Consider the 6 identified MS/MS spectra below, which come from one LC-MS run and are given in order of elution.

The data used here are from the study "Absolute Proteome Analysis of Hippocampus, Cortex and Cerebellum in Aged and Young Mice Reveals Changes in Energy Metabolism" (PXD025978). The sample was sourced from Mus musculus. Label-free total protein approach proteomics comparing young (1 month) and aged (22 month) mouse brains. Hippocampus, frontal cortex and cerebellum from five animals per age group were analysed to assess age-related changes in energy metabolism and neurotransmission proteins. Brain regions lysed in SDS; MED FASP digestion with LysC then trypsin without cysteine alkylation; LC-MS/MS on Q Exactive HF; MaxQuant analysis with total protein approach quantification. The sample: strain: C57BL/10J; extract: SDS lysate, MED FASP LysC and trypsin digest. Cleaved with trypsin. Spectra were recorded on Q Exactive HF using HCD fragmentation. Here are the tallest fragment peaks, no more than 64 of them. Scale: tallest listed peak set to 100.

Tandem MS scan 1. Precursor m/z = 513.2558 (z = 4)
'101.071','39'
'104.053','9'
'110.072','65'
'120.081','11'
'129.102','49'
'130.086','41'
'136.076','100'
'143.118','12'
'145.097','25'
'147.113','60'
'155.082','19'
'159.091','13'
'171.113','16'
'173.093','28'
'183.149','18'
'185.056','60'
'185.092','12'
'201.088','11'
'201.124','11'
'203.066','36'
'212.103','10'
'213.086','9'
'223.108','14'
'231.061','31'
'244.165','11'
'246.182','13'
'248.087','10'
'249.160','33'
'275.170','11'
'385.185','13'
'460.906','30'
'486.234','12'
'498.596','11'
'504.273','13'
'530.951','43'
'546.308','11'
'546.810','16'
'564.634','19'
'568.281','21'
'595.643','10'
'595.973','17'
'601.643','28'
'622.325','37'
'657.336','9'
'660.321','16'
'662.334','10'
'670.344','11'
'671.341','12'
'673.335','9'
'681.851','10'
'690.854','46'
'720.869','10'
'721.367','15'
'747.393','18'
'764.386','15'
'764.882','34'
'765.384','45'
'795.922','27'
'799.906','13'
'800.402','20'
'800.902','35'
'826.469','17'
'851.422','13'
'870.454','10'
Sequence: DDQTPLHCAARIGHTGMVK (0.90)
Calculated monoisotopic mass: 2048.9884 Da
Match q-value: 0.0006
Protein match: Ankyrin-1 (Ank1, Q02357)
Location: 465-483
Taxon: Mus musculus
Ions assigned: {"y1": 147.113, "y2": 246.182, "y12^2": 622.325, "y13^2": 690.854, "y13^3": 460.906, "y14^2": 747.393, "y14^3": 498.596, "y15^2": 795.922, "y15^3": 530.951, "y16^3": 564.634, "b2": 231.061, "y1-18": 129.102, "y1-17": 130.086, "y13-18^2": 681.851, "a2": 203.066, "imm Q": 101.071, "imm M": 104.053, "imm H": 110.072}

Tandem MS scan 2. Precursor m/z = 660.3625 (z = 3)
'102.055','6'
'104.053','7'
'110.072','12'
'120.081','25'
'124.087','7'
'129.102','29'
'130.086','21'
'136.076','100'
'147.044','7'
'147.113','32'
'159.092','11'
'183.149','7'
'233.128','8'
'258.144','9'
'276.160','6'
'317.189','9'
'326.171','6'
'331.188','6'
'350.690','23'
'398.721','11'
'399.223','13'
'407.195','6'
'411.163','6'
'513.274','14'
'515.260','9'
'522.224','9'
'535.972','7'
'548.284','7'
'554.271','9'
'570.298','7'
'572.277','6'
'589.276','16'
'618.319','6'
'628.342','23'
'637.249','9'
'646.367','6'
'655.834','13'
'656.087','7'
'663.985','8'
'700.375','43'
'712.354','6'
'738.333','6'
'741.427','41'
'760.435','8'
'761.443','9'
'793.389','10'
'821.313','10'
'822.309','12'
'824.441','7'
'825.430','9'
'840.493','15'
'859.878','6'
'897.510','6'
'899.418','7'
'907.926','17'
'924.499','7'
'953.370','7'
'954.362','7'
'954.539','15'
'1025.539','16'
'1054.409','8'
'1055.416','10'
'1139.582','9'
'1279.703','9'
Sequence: TRAADLLVNPLDPRNADK (0.90)
Calculated monoisotopic mass: 1978.0596 Da
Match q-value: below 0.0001
Protein match: SRSF protein kinase 2 (Srpk2, O54781)
Location: 499-516
Taxon: Mus musculus
Ions assigned: {"y1": 147.113, "y6": 700.375, "y6^2": 350.690, "y9": 1025.539, "y9^2": 513.274, "y10": 1139.582, "y10^2": 570.298, "b5": 515.260, "b6": 628.342, "b7": 741.427, "b8": 840.493, "b9": 954.539, "b12": 1279.703, "y1-18": 129.102, "y1-17": 130.086, "int. PLD": 326.171, "int. PRNAD": 554.271}

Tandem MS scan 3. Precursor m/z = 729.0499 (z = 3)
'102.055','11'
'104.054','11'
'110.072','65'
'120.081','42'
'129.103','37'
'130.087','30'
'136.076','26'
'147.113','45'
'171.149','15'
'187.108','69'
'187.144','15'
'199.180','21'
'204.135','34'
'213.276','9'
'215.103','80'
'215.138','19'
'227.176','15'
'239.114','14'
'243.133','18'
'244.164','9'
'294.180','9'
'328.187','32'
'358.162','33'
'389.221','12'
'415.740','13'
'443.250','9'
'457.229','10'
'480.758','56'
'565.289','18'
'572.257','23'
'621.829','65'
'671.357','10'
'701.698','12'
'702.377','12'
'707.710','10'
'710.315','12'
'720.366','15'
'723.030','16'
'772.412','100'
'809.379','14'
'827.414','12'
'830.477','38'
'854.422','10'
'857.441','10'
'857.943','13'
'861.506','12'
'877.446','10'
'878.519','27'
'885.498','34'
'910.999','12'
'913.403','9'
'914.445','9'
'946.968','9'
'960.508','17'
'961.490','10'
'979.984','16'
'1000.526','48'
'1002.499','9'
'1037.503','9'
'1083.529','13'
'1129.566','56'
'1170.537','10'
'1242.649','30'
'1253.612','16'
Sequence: ILMNPQRDDSHPFVGLAFK (0.99)
Calculated monoisotopic mass: 2184.1150 Da
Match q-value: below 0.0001
Protein match: Elongation factor G, mitochondrial (Gfm1, Q8K0D5)
Location: 341-359
Taxon: Mus musculus
Ions assigned: {"y1": 147.113, "y2": 294.180, "y8": 878.519, "y15^2": 857.441, "y17^2": 979.984, "b2": 227.176, "b9": 1083.529, "b15^2": 854.422, "y1-18": 129.103, "y1-17": 130.087, "a2": 199.180, "int. GLAF": 389.221, "imm M": 104.054, "imm H": 110.072, "imm F": 120.081, "y15^2+i": 857.943}

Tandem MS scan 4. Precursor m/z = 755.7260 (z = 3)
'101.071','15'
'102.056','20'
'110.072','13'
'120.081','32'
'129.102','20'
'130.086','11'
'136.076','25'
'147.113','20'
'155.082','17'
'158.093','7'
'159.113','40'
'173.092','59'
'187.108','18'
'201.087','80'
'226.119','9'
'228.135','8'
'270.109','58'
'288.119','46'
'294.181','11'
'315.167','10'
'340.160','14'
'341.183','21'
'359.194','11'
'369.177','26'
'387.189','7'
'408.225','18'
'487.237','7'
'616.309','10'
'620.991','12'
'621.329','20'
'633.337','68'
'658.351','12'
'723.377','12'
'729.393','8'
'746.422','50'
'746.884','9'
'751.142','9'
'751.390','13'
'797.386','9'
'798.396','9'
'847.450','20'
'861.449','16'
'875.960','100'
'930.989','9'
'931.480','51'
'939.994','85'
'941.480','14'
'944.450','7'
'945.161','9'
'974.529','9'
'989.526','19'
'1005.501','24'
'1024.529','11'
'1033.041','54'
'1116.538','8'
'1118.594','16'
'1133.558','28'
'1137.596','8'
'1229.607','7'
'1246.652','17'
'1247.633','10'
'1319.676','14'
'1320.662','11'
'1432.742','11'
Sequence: AESVQGGETRIYLDLPQNFK (0.99)
Calculated monoisotopic mass: 2264.1437 Da
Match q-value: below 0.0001
Protein match: E3 ubiquitin-protein ligase RNF14 (Rnf14, Q9JI90)
Location: 28-47
Taxon: Mus musculus
Ions assigned: {"y1": 147.113, "y2": 294.181, "y3": 408.225, "y5": 633.337, "y6": 746.422, "y7": 861.449, "y8": 974.529, "y9": 1137.596, "y14^2": 847.450, "y15^2": 875.960, "y16^2": 939.994, "y17^2": 989.526, "y18^2": 1033.041, "b2": 201.087, "b3": 288.119, "b4": 387.189, "y1-18": 129.102, "y1-17": 130.086, "y5-17": 616.309, "y6-17": 729.393, "y16-18^2": 930.989, "y16-17^2": 931.480, "y18-17^2": 1024.529, "b3-18": 270.109, "b4-18": 369.177, "a2": 173.092, "a4": 359.194, "int. SV-28": 159.113, "int. SV": 187.108, "int. PQ": 226.119, "int. VQ": 228.135, "int. SVQ": 315.167, "int. PQN": 340.160, "imm Q": 101.071, "imm E": 102.056, "imm F": 120.081, "imm Y": 136.076}

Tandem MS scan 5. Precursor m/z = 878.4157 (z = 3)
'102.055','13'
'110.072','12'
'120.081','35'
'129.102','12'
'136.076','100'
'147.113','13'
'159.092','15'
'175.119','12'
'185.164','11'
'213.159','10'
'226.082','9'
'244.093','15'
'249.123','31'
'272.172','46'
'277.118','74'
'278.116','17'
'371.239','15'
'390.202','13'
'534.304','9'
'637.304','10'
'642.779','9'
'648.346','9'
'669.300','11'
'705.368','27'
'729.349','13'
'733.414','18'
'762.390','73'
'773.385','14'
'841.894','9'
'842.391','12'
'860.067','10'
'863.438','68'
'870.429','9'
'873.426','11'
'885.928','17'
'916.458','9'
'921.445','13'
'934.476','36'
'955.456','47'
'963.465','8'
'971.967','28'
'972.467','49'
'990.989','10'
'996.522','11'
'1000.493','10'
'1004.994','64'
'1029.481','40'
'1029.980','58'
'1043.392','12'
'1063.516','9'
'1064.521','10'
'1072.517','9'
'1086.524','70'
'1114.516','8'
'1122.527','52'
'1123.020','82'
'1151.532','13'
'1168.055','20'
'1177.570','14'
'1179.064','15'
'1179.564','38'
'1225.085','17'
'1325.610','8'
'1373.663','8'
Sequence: FEIWDTAGQERYHSLAPMYYR (0.90)
Calculated monoisotopic mass: 2632.2169 Da
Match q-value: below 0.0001
Ions assigned: {"y1": 175.119, "y5": 729.349, "y8": 1000.493, "y14^2": 885.928, "y15^2": 921.445, "y16^2": 971.967, "y17^2": 1029.481, "y18^2": 1122.527, "y19^2": 1179.064, "b2": 277.118, "b3": 390.202, "y16-17^2": 963.465, "a2": 249.123, "imm E": 102.055, "imm H": 110.072, "imm F": 120.081, "imm Y": 136.076, "imm W": 159.092, "y16^2+i": 972.467, "y17^2+i": 1029.980, "y18^2+i": 1123.020, "y19^2+i": 1179.564}

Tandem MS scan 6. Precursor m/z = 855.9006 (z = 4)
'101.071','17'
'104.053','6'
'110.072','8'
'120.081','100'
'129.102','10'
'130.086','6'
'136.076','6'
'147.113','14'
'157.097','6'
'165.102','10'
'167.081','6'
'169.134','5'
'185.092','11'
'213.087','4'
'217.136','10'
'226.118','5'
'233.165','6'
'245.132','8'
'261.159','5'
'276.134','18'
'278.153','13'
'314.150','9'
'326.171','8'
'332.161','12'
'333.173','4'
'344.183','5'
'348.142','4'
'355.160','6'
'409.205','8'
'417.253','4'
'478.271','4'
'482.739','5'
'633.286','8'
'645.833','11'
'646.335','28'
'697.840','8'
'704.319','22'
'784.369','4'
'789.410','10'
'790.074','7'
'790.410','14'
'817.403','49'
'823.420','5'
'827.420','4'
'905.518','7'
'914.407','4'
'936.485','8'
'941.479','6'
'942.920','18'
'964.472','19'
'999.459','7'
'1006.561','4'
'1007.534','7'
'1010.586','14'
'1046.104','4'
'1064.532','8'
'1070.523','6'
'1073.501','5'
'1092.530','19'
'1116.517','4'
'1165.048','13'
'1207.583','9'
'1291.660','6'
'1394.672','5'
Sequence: FRCPEALFQPSFLGMESCGIHETTFNSIMK (0.99)
Calculated monoisotopic mass: 3419.5811 Da
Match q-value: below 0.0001
Ions assigned: {"y1": 147.113, "y2": 278.153, "y4": 478.271, "y8": 941.479, "y9": 1070.523, "y10": 1207.583, "y14^2": 784.369, "y16^2": 914.407, "y17^2": 942.920, "y18^2": 999.459, "y20^2": 1116.517, "y21^2": 1165.048, "y25^2": 1394.672, "b5": 633.286, "b6": 704.319, "b7": 817.403, "b7^2": 409.205, "b8": 964.472, "b8^2": 482.739, "b9": 1092.530, "y1-18": 129.102, "y1-17": 130.086, "a7": 789.410, "a9": 1064.532, "int. PS-28": 157.097, "int. PS-18": 167.081, "int. PS": 185.092, "int. IM-28": 217.136, "int. QP": 226.118, "int. LF-28": 233.165, "int. IM": 245.132, "int. LF": 261.159, "int. FQ": 276.134, "int. PSF-18": 314.150, "int. PSF": 332.161, "imm Q": 101.071, "imm M": 104.053, "imm H": 110.072, "imm F": 120.081}